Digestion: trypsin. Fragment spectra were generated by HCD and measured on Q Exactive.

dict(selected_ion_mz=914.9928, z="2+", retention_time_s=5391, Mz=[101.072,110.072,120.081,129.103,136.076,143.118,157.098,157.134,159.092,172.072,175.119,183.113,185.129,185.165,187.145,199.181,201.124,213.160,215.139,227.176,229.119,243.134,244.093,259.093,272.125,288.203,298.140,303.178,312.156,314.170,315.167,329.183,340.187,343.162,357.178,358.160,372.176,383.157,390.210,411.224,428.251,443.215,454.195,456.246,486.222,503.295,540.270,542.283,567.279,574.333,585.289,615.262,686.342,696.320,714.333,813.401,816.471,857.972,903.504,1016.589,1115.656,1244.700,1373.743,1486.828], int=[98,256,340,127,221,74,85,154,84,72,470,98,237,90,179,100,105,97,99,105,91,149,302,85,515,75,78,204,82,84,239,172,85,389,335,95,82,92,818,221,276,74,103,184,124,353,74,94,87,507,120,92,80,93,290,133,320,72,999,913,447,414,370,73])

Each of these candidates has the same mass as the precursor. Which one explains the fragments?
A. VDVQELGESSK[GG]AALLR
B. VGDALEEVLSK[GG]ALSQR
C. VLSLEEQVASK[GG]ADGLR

Answer: B (VGDALEEVLSK[GG]ALSQR). Matching the b and y ions to the spectrum gives 3 for A, 19 for B and 3 for C.

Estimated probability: 99%
Labelled peaks: 175.119 = y1; 303.178 = y2; 390.210 = y3; 503.295 = y4; 574.333 = y5; 816.471 = y6; 903.504 = y7; 1016.589 = y8; 1115.656 = y9; 1244.700 = y10; 1373.743 = y11; 1486.828 = y12; 157.098 = b2; 272.125 = b3; 343.162 = b4; 456.246 = b5; 585.289 = b6; 714.333 = b7; 813.401 = b8; 567.279 = b6-H2O; 696.320 = b7-H2O; 129.103 = a2; 315.167 = a4; 428.251 = a5; 686.342 = a7; 157.134 = int(AL-CO); 183.113 = int(LS-H2O); 185.129 = int(AL); 185.165 = int(VL-CO); 201.124 = int(LS); 213.160 = int(VL); 215.139 = int(LE-CO); 229.119 = int(EV); 243.134 = int(LE); 244.093 = int(GDA); 259.093 = int(EE); 314.170 = int(ALE); 329.183 = int(LSQ); 357.178 = int(GDAL); 358.160 = int(EEV); 372.176 = int(LEE); 443.215 = int(ALEE); 101.072 = imm. Q